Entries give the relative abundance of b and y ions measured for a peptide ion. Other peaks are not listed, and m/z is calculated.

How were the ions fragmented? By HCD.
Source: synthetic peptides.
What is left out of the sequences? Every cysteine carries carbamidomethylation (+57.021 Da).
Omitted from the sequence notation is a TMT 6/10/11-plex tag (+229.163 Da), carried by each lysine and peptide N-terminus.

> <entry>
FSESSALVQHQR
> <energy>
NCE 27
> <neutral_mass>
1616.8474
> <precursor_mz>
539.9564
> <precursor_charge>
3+
	Masse 175.119, Int. 15 = y1+
	Masse 220.622, Int. 8 = y3++
	Masse 284.651, Int. 8 = y4++
	Masse 303.178, Int. 27 = y2+
	Masse 334.185, Int. 32 = y5++
	Masse 377.239, Int. 3 = b1+
	Masse 390.727, Int. 29 = y6++
	Masse 426.246, Int. 11 = y7++
	Masse 440.236, Int. 48 = y3+
	Masse 469.762, Int. 10 = y8++
	Masse 513.278, Int. 7 = y9++
	Masse 568.295, Int. 100 = y4+
	Masse 593.313, Int. 12 = b3+
	Masse 658.346, Int. 17 = b10++
	Masse 667.363, Int. 77 = y5+
	Masse 680.345, Int. 7 = b4+
	Masse 722.375, Int. 11 = b11++
	Masse 767.377, Int. 24 = b5+
	Masse 780.448, Int. 25 = y6+
	Masse 838.414, Int. 90 = b6+
	Masse 851.485, Int. 7 = y7+
	Masse 951.498, Int. 49 = b7+
	Masse 1050.567, Int. 9 = b8+
	Masse 1178.625, Int. 5 = b9+
END

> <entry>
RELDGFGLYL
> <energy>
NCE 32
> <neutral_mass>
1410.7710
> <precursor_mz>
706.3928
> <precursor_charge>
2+
	Masse 132.102, Int. 4 = y1+
	Masse 295.165, Int. 52 = y2+
	Masse 386.271, Int. 4 = b1+
	Masse 400.727, Int. 4 = b5++
	Masse 474.261, Int. 7 = b6++
	Masse 502.772, Int. 55 = b7++
	Masse 515.314, Int. 3 = b2+
	Masse 559.314, Int. 100 = b8++
	Masse 628.398, Int. 3 = b3+
	Masse 640.845, Int. 72 = b9++
	Masse 669.361, Int. 3 = y6+
	Masse 743.425, Int. 28 = b4+
	Masse 800.446, Int. 3 = b5+
	Masse 947.515, Int. 4 = b6+
	Masse 1004.536, Int. 24 = b7+
	Masse 1117.620, Int. 36 = b8+
	Masse 1280.684, Int. 3 = b9+
END

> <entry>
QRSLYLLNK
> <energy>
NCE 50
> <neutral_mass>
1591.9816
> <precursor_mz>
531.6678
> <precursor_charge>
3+
	Masse 257.669, Int. 82 = b2++
	Masse 301.185, Int. 58 = b3++
	Masse 357.727, Int. 30 = b4++
	Masse 358.229, Int. 82 = b1+
	Masse 376.276, Int. 84 = y1+
	Masse 439.258, Int. 34 = b5++
	Masse 490.319, Int. 100 = y2+
	Masse 495.800, Int. 6 = b6++
	Masse 514.330, Int. 22 = b2+
	Masse 552.342, Int. 2 = b7++
	Masse 601.362, Int. 16 = b3+
	Masse 603.403, Int. 48 = y3+
	Masse 618.387, Int. 4 = y8++
	Masse 714.446, Int. 30 = b4+
	Masse 716.487, Int. 14 = y4+
	Masse 877.509, Int. 34 = b5+
	Masse 990.593, Int. 10 = b6+
	Masse 1103.677, Int. 4 = b7+
	Masse 1217.720, Int. 2 = b8+
	Masse 1235.767, Int. 2 = y8+
END

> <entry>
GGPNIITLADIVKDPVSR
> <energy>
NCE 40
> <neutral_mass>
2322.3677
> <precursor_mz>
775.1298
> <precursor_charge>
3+
	Masse 175.119, Int. 12 = y1+
	Masse 262.151, Int. 3 = y2+
	Masse 287.192, Int. 5 = b1+
	Masse 344.213, Int. 8 = b2+
	Masse 458.272, Int. 100 = y4+
	Masse 515.316, Int. 1 = y7++
	Masse 555.309, Int. 33 = b4+
	Masse 571.858, Int. 7 = y8++
	Masse 573.299, Int. 2 = y5+
	Masse 668.393, Int. 29 = b5+
	Masse 781.477, Int. 10 = b6+
	Masse 876.045, Int. 2 = b13++
	Masse 882.525, Int. 7 = b7+
	Masse 930.557, Int. 2 = y6+
	Masse 933.559, Int. 13 = b14++
	Masse 995.609, Int. 3 = b8+
	Masse 1029.625, Int. 3 = y7+
	Masse 1066.646, Int. 2 = b9+
	Masse 1075.135, Int. 1 = b17++
	Masse 1142.709, Int. 3 = y8+
	Masse 1181.673, Int. 8 = b10+
	Masse 1257.736, Int. 3 = y9+
	Masse 1294.757, Int. 1 = b11+
	Masse 1328.774, Int. 3 = y10+
	Masse 1441.858, Int. 2 = y11+
	Masse 1542.905, Int. 3 = y12+
END